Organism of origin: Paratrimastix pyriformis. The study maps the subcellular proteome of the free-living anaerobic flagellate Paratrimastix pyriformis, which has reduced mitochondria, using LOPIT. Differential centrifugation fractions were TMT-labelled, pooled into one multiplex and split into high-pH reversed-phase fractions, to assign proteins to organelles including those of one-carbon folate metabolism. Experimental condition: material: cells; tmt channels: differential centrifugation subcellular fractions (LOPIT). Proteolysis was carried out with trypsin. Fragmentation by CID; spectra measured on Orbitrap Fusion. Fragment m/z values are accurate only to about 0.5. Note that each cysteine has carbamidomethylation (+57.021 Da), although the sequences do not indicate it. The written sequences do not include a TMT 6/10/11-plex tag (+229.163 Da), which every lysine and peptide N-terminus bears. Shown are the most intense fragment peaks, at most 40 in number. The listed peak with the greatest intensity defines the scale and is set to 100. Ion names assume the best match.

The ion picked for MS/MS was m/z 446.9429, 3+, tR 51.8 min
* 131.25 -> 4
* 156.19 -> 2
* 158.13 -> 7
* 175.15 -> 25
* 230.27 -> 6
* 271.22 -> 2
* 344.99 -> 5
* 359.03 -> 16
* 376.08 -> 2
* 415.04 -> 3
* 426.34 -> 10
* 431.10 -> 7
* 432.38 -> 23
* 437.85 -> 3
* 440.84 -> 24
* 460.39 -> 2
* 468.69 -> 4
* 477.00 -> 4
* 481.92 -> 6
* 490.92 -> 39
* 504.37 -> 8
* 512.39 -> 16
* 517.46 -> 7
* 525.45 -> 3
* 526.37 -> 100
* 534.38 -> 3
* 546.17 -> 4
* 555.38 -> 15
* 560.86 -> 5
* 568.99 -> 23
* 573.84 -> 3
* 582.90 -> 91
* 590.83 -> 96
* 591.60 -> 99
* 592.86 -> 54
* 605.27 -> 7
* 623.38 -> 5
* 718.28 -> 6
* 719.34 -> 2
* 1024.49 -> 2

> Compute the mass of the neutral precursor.
First m/z − 1.00728, then × 3: 1337.807 Da.

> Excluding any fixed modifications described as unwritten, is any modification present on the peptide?
No, none.

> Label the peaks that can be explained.
175.15: y1+; 460.39: y4+; 623.38: y5+; 526.37: b5++; 582.90: b6++; 605.27: y5-H2O+; 573.84: b6-H2O++; 359.03: b1+ or y3+; 490.92: y6++ or b4++

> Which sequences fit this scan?
EKYTALR
How sure: 0.99

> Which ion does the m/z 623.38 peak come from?
The signal at m/z 623.38 corresponds to y5+, namely the last 5 residues (YTALR), charge 1+.

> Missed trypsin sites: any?
1 altogether: after K2.

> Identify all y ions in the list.
y1, y4 and y5.

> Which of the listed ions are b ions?
b5 and b6.